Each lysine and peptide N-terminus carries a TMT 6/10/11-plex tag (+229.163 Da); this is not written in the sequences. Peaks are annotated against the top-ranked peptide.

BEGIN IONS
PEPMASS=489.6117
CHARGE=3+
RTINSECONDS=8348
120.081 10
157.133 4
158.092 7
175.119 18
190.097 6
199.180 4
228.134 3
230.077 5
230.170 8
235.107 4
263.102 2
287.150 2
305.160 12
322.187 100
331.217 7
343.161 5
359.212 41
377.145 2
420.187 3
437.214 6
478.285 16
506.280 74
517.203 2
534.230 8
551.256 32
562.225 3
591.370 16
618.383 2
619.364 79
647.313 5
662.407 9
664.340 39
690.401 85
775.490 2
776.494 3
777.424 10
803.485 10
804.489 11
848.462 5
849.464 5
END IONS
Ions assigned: 175.119 y1; 322.187 y2; 437.214 y3; 551.256 y4; 664.340 y5; 777.424 y6; 848.462 y7; 359.212 b1; 506.280 b2; 619.364 b3; 690.401 b4; 803.485 b5; 158.092 y1-17; 305.160 y2-17; 420.187 y3-17; 534.230 y4-17; 647.313 y5-17; 331.217 a1; 478.285 a2; 591.370 a3; 662.407 a4; 775.490 a5; 228.134 internal LN; 230.077 internal ND; 235.107 internal DF-28; 263.102 internal DF; 343.161 internal LND; 377.145 internal NDF; 120.081 imm F; 230.170 whole tag; 849.464 y7 isotope
Proposed sequence: EFLAILNDFR
ID confidence: confident, 99%
Lower-ranked matches: none close
Elemental formula: C66[13C]4H108N15[15N]O18
Error: +0.0 ppm
Intensity explained: 95%
Bonds covered: 9 of 9
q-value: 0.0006
Source protein: Short stop, isoform H (shot, A1Z9J3)
Location: 5129-5138
Organism: Drosophila melanogaster
Neutral mass: 1465.813 Da
Stretches of unproven order: none

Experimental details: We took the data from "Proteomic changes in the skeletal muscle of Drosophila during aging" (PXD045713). The sample was sourced from Drosophila melanogaster. Experimental condition: run type: fraction series; strain: w1118; material: thorax (skeletal muscle), male; mixed conditions: age 1 week and 8 weeks; fraction: 9. Digest: trypsin. Peptides were fragmented with HCD and the spectra were recorded on Orbitrap Fusion.